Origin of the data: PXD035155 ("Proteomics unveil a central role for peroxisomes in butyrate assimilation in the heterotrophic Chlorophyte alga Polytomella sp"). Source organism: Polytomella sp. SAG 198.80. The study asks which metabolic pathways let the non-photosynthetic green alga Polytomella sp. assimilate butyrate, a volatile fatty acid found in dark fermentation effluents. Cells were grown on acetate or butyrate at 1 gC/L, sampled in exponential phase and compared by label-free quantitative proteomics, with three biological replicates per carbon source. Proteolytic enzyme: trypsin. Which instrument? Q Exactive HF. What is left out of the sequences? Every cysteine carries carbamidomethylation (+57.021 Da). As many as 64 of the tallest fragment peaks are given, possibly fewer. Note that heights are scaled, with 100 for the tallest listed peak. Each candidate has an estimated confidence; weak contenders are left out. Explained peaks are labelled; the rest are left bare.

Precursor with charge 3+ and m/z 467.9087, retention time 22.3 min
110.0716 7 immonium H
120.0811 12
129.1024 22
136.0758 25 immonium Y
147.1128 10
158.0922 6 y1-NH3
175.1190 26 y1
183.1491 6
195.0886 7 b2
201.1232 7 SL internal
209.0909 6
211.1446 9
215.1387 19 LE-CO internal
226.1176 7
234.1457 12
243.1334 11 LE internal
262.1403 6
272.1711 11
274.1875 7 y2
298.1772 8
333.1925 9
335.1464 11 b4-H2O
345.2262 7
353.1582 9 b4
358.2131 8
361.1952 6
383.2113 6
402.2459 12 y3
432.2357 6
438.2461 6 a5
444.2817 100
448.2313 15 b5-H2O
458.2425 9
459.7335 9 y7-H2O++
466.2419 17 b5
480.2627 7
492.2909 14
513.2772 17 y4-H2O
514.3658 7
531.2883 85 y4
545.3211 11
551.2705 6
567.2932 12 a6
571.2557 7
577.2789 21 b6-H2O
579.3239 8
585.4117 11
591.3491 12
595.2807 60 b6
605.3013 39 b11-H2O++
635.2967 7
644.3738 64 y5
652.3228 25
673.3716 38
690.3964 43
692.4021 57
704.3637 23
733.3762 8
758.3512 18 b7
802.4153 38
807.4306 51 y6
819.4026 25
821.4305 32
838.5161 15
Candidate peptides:
1. HGASLEYLEQVR: 0.99
Mods: none; Monoisotopic mass: 1400.7048 Da; Intensity explained: 46%; Source protein: OBG-type G domain-containing protein (PPAR00522_LOCUS17505, A0A7S0YNC4)